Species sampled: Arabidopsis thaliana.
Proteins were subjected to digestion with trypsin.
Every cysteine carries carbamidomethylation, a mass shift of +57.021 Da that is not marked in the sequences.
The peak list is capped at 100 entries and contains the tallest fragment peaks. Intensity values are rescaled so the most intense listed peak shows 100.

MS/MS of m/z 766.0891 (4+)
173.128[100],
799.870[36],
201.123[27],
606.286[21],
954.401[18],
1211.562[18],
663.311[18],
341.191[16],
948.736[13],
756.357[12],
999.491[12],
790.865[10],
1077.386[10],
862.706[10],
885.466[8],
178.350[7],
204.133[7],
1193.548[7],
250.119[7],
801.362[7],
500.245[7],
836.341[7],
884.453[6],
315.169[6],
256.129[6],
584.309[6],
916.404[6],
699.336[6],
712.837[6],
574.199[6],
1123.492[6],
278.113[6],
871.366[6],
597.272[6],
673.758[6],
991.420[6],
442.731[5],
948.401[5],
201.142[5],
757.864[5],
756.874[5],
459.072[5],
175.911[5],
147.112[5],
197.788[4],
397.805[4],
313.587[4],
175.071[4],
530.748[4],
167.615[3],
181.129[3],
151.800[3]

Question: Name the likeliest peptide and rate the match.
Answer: TVNYDSHDETDSVSSVNPDN[Deamidated]GKDKDHGK (confidence 0.99)

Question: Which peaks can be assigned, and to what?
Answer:
- 147.112: y1
- 173.128: a2
- 175.071: int(SS)
- 201.123: b2
- 204.133: y2
- 250.119: int(NY-28)
- 278.113: int(NY)
- 315.169: b3
- 341.191: y3
- 442.731: y8^2
- 500.245: y9^2
- 584.309: y5
- 597.272: y11-18^2
- 606.286: y11^2
- 663.311: y12^2
- 673.758: b12-18^2
- 699.336: y6
- 712.837: y13^2
- 756.357: y14^2
- 790.865: y15-18^2
- 799.870: y15^2
- 884.453: y8
- 916.404: y25^3
- 954.401: y26^3
- 999.491: y9
- 1193.548: y11-18
- 1211.562: y11